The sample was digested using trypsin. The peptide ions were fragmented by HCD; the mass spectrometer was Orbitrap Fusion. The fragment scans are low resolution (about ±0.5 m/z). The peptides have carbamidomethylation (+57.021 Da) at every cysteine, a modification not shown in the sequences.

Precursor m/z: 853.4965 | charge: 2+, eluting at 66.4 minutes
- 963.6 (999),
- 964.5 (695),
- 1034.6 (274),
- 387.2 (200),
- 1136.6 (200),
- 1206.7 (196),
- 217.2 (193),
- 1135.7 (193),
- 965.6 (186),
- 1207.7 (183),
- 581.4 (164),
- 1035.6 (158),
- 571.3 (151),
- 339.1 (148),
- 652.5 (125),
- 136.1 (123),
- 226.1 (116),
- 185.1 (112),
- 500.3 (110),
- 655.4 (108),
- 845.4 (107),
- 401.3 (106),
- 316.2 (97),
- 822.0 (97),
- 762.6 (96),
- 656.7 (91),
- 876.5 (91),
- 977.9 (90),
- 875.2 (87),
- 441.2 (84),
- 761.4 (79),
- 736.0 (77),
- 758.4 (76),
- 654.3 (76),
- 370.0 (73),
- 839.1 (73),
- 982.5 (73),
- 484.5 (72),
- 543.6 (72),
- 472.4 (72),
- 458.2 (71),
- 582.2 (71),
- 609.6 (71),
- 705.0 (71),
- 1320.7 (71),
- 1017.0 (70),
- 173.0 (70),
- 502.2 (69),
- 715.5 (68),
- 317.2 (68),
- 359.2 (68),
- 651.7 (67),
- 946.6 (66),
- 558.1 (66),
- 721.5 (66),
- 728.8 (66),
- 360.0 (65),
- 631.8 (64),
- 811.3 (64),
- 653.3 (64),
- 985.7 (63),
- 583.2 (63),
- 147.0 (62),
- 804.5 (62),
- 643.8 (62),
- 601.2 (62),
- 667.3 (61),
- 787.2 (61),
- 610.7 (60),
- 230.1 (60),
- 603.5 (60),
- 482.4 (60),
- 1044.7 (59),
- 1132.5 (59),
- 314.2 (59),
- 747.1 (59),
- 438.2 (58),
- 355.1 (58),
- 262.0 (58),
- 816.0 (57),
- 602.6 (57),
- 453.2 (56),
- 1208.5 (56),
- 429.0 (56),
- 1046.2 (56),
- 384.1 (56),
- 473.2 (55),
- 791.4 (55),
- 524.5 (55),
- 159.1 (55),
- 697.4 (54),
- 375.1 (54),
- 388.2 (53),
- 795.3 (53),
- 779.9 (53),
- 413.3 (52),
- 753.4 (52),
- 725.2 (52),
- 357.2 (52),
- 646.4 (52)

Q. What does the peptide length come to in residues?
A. 17 residues long.

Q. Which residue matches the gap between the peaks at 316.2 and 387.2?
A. Spacing 71.0 -> alanine (A), residue mass 71.0.

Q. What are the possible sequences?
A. SEVALATAPLTAPPVIR (very high, 99%)

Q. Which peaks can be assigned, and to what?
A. y4 at 484.5; y5 at 581.4; y6 at 652.5; y7 at 753.4; y9 at 963.6; y10 at 1034.6; y11 at 1135.7; y12 at 1206.7; b2 at 217.2; b3 at 316.2; b4 at 387.2; b5 at 500.3; b6 at 571.3; y9-NH3 at 946.6; b7-H2O at 654.3; b7-NH3 at 655.4; a4 at 359.2; b4 13C at 388.2; y5 13C at 582.2; y6 13C at 653.3; y9 13C at 964.5; y10 13C at 1035.6; y12 13C at 1207.7

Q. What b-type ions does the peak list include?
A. b2, b3, b4, b5 and b6.